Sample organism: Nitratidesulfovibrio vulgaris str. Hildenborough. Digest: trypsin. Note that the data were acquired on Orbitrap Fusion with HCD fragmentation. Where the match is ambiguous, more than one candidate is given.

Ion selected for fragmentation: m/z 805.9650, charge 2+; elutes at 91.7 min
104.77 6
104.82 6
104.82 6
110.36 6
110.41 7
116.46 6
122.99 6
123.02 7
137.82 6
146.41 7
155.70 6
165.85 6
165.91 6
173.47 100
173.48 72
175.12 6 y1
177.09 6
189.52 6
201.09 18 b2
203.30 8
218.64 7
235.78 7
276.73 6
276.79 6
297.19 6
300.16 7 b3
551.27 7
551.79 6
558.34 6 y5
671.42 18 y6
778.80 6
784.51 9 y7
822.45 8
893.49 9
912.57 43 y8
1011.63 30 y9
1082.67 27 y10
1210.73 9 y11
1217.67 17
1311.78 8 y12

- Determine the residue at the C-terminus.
  Arginine [R].

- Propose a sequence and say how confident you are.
  AEVTQAVQLLQGVVR [0.99]

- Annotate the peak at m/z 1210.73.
  That's y11 at m/z 1210.73, in other words the last 11 residues (QAVQLLQGVVR), charge 1+.